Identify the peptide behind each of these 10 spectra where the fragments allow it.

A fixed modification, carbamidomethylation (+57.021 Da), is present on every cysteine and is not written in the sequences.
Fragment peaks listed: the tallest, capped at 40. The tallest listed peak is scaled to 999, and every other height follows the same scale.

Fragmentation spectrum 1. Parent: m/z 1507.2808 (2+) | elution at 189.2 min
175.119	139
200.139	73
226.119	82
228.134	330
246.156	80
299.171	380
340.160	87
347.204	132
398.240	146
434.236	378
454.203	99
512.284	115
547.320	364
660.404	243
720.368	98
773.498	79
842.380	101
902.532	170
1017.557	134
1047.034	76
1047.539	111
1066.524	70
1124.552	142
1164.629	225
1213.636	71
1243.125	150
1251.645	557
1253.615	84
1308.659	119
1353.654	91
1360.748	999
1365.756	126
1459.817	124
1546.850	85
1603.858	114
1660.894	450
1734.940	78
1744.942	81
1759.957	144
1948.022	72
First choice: NLAVNPQGGNTGMVGGSVPVFDEIILSTAR, probability 0.99
Chemical formula: C130H213N37O43S; Measured neutral mass: 3012.547 Da
What each peak is: y1 (175.119), y2 (246.156), y3 (347.204), y4 (434.236), y5 (547.320), y6 (660.404), y8 (902.532), y9 (1017.557), y10 (1164.629), y12 (1360.748), y13 (1459.817), y14 (1546.850), y15 (1603.858), y16 (1660.894), y17 (1759.957), y19 (1948.022), y25^2 (1251.645), y26^2 (1308.659), b2 (228.134), b3 (299.171), b4 (398.240), b5 (512.284), b11 (1066.524), b14 (1353.654), y25-17^2 (1243.125), b7-17 (720.368), a2 (200.139), int. PQ (226.119), int. NPQ (340.160), int. PQGGN (454.203)

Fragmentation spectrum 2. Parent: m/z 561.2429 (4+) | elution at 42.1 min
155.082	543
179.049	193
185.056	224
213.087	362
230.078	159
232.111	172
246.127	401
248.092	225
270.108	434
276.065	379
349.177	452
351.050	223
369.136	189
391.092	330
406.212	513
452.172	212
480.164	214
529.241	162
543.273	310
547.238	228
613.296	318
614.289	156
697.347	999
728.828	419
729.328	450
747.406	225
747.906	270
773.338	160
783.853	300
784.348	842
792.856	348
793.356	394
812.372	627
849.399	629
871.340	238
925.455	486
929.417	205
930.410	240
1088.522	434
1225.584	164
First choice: GPDN[Deamidated]CIQCAHYIDGPHCVK, probability 0.95
Chemical formula: C93H140N28O31S3; Measured neutral mass: 2240.942 Da
What each peak is: y3 (406.212), y4 (543.273), y6 (697.347), y6^2 (349.177), y7 (812.372), y8 (925.455), y9 (1088.522), y10 (1225.584), y10^2 (613.296), y12^2 (728.828), y13^2 (792.856), y14^2 (849.399), y15^2 (929.417), b2 (155.082), b3 (270.108), y13-18^2 (783.853), y13-17^2 (784.348), int. PD (213.087), int. N[Deamidated]C (276.065), int. CAH (369.136), int. DN[Deamidated]C (391.092), int. GPHC (452.172), int. HYID (529.241), y12^2 isotope (729.328), y13^2 isotope (793.356)

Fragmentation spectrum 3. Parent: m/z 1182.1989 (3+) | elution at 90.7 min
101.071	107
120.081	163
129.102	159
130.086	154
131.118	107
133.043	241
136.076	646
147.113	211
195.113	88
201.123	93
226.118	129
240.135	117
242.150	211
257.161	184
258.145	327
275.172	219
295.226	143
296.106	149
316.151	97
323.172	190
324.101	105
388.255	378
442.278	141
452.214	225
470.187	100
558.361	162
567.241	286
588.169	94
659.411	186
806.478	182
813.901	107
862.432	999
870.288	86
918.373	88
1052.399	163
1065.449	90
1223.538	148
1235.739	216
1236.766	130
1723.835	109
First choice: DGEGSCYTSLISDICYPPQEDSTYFTGILQK, probability 0.90
Chemical formula: C154H230N36O56S2; Measured neutral mass: 3543.575 Da
What each peak is: y1 (147.113), y2 (275.172), y3 (388.255), y5 (558.361), y6 (659.411), y7 (806.478), y14^2 (813.901), y15 (1723.835), y15^2 (862.432), b8 (870.288), y1-18 (129.102), y1-17 (130.086), y2-18 (257.161), y2-17 (258.145), b6-18 (588.169), b10-18 (1052.399), int. PP (195.113), int. SL (201.123), int. PQ (226.118), int. LQ (242.150), int. CY-28 (296.106), int. ISD (316.151), int. PPQ (323.172), int. CY (324.101), int. PPQE (452.214), int. PQED (470.187), int. PPQED (567.241), Imm-Q (101.071), Imm-F (120.081), Imm-C(cam) (133.043), Imm-Y (136.076)

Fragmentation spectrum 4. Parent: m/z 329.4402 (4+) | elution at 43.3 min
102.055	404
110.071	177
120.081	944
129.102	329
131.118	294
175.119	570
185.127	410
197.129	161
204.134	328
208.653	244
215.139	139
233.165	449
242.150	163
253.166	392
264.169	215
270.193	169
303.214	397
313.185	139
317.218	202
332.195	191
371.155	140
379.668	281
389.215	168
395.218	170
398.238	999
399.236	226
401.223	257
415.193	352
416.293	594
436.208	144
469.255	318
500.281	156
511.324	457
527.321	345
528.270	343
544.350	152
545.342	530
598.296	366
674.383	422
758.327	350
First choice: LREEIEELKR, probability 0.99
Chemical formula: C56H99N17O19; Measured neutral mass: 1313.732 Da
What each peak is: y1 (175.119), y2 (303.214), y3^2 (208.653), y4 (545.342), y5 (674.383), y9^3 (401.223), b2 (270.193), b3 (399.236), y4-18^2 (264.169), b2-17 (253.166), int. REE (415.193), Imm-E (102.055)

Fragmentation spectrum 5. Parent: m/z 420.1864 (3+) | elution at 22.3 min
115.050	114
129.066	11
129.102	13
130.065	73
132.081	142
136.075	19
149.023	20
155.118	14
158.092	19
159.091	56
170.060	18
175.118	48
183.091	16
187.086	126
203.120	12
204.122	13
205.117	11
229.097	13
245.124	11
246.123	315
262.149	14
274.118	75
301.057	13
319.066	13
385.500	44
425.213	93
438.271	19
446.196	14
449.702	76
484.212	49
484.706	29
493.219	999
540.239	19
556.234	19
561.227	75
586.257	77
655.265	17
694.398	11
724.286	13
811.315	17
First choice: SWSSRDDYSR, probability 0.99
Chemical formula: C52H75N17O20; Measured neutral mass: 1257.537 Da
What each peak is: y1 (175.118), y2 (262.149), y3 (425.213), y4 (540.239), y5 (655.265), y7^2 (449.702), y8^2 (493.219), y9^2 (586.257), b2 (274.118), y1-17 (158.092), y2-17 (245.124), y8-18^2 (484.212), y8-17^2 (484.706), a2 (246.123), int. SSRD (446.196), Imm-Y (136.075), Imm-W (159.091)

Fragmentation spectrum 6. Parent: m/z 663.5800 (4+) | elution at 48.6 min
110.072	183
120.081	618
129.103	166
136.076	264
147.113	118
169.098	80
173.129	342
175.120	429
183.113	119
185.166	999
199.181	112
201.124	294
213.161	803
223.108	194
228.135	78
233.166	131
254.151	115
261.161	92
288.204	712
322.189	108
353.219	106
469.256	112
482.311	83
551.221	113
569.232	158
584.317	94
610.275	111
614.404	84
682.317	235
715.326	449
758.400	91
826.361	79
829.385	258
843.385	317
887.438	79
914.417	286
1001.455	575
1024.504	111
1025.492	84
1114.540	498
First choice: HSENTLFIISDAAN[Deamidated]LHEFHADLR, probability 0.60; else HSENTLFIISDAANLHEFHADLR with an M+1 precursor, probability 0.30
Measured neutral mass: 2650.291 Da
What each peak is (best match): y1 (175.120), y2 (288.204), y6 (758.400), y7 (887.438), y8 (1024.504), b5 (569.232), b6 (682.317), b7 (829.385), b5-18 (551.221), Imm-H (110.072), Imm-F (120.081)

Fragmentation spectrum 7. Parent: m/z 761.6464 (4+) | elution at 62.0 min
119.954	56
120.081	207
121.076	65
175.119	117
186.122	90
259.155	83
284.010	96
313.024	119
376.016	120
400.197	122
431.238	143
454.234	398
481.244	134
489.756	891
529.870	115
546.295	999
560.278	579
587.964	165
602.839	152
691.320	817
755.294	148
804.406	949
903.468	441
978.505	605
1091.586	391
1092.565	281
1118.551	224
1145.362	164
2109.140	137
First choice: ERNPPLAEALLSGSLETFSQVLMEQQR, probability 0.90
Chemical formula: C131H215N37O44S; Measured neutral mass: 3042.556 Da
What each peak is: y1 (175.119), y3 (431.238), y4 (560.278), y5 (691.320), y6 (804.406), y7 (903.468), y9 (1118.551), b3 (400.197), b8^2 (454.234), b9 (978.505), b9^2 (489.756), b10 (1091.586), b10^2 (546.295), b11^2 (602.839), b9-17^2 (481.244), Imm-F (120.081)

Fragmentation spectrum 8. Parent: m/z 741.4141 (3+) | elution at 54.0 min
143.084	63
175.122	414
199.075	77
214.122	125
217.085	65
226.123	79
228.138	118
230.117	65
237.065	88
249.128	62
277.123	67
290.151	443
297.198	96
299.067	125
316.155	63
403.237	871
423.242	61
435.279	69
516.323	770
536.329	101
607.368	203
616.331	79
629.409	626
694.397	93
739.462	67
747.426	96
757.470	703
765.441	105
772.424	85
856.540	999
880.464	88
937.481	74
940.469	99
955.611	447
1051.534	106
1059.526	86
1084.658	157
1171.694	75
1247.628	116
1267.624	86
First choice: TALHLASAN[Deamidated]GNSEVVKLLLDR, probability 0.90
Chemical formula: C96H164N28O32; Measured neutral mass: 2221.220 Da
What each peak is: y1 (175.122), y2 (290.151), y3 (403.237), y4 (516.323), y5 (629.409), b4 (423.242), b5 (536.329), b6 (607.368), b7 (694.397), b8 (765.441), b9 (880.464), b10 (937.481), b11 (1051.534), b13 (1267.624), b8-18 (747.426), int. SE-18 (199.075), int. SE (217.085), int. ASA (230.117), int. SEV (316.155), int. ALHL (435.279)

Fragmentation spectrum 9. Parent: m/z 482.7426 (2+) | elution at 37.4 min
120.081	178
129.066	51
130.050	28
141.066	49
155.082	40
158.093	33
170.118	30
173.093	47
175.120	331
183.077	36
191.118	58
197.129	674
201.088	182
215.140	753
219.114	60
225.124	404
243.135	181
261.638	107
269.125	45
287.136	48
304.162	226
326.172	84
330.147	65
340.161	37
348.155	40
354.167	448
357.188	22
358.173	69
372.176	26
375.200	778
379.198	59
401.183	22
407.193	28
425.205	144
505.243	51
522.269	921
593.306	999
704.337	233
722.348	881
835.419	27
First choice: ELEAFAER, probability 0.99
Chemical formula: C42H65N11O15; Measured neutral mass: 963.471 Da
What each peak is: y1 (175.120), y2 (304.162), y3 (375.200), y4 (522.269), y4^2 (261.638), y5 (593.306), y6 (722.348), b2 (243.135), b3 (372.176), y1-17 (158.093), y2-17 (287.136), y3-18 (357.188), y3-17 (358.173), y4-17 (505.243), y6-18 (704.337), b2-18 (225.124), b3-18 (354.167), b4-18 (425.205), a2 (215.140), int. EA-28 (173.093), int. EA-18 (183.077), int. AF-28 (191.118), int. EA (201.088), int. AF (219.114), int. EAF-18 (330.147), int. EAF (348.155), Imm-F (120.081)

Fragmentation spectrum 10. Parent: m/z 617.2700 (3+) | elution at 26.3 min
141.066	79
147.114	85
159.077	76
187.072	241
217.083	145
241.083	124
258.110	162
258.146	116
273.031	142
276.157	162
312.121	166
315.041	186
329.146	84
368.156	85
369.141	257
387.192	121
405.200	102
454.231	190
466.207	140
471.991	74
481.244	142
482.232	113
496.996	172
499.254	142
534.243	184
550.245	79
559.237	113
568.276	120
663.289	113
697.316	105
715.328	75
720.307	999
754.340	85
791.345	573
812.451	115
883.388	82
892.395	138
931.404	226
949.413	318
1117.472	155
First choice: QEAGISEGQ[Deamidated]GTAGEEEEK, probability 0.80; else QEAGISEGQGTAGEEEEK with an M+1 precursor, probability 0.15
Measured neutral mass: 1848.788 Da
What each peak is (best match): y1 (147.114), y2 (276.157), y3 (405.200), y4 (534.243), y5 (663.289), y6 (720.307), y7 (791.345), y8 (892.395), y9 (949.413), b2 (258.110), b3 (329.146), b5 (499.254), b7 (715.328), y2-18 (258.146), y3-18 (387.192), y9-18 (931.404), y9-18^2 (466.207), y11-18 (1117.472), y11-18^2 (559.237), b2-17 (241.083), b3-17 (312.121), b4-18 (368.156), b4-17 (369.141), b5-18 (481.244), b5-17 (482.232), b6-18 (568.276), b7-18 (697.316), b8-18 (754.340), b9-18 (883.388), int. GT-18 (141.066), int. GT (159.077), int. EG (187.072), int. SE (217.083)

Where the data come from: Derived from Homo sapiens. Cleaved with trypsin. The experiment used HCD for fragmentation.